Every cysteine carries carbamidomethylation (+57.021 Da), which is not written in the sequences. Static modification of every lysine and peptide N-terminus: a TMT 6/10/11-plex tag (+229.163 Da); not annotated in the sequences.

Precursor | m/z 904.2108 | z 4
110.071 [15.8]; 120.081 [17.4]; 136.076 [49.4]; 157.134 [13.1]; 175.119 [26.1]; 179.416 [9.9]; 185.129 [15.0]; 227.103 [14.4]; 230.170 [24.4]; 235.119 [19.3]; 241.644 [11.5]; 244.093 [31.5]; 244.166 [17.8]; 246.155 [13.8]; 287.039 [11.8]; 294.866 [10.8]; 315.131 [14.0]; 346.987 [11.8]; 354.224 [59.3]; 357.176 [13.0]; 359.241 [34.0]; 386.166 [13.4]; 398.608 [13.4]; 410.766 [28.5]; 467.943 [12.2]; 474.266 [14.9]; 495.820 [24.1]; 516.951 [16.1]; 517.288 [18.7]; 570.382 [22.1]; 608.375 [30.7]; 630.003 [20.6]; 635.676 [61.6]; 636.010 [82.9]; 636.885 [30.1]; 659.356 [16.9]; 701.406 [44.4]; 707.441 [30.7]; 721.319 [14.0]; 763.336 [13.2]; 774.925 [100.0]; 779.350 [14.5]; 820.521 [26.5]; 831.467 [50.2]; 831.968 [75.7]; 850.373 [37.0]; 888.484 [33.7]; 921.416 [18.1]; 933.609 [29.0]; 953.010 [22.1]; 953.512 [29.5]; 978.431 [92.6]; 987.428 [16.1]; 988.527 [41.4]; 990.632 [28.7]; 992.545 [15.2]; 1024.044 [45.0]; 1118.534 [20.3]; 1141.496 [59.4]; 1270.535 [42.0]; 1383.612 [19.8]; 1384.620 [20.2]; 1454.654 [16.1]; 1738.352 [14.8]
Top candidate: VLGAHILGPGAGEM(+15.99)INEAALALEYGASCEDIAR (99%)
Modified residues: oxidation on M14 | Elemental formula: C153[13C]4H254N41[15N]O51S2 | Precursor mass error: +0.6 ppm | Explained intensity: 74% | Bonds covered: 26 of 32 | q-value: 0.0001 | Source protein: Dihydrolipoyl dehydrogenase (DLD, A0ABI7X6D9) | Taxon: Felis catus | Residues whose order the peaks leave open: V1-A4, P9-A11, C28-E29
Peak annotations:
  110.071 imm H
  136.076 imm Y
  157.134 int. AL-CO
  175.119 y1+
  185.129 int. AL
  230.170 cleaved tag
  244.093 int. NE
  246.155 y2+
  315.131 int. NEA
  354.224 b5++
  357.176 int. INE
  359.241 y3+
  386.166 int. NEAA
  410.766 b6++
  474.266 y4+
  495.820 b8++
  570.382 b4+
  608.375 b11++
  636.885 b12++
  701.406 b13++
  707.441 b5+
  763.336 y6+
  774.925 b14++
  820.521 b6+
  831.467 b15++
  831.968 b15++ isotope
  850.373 y7+
  888.484 b16++
  921.416 y8+
  933.609 b7+
  953.010 b17++
  953.512 b17++ isotope
  978.431 y9+
  988.527 b18++
  990.632 b8+
  1024.044 b19++
  1141.496 y10+
  1270.535 y11+
  1383.612 y12+
  1384.620 y12+ isotope
  1454.654 y13+

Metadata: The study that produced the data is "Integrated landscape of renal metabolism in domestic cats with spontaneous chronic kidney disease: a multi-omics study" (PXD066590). The material is from Felis catus. Sample conditions: material: kidney medulla. Peptides were produced with trypsin as the protease. For these measurements the instrument was Orbitrap Fusion Lumos.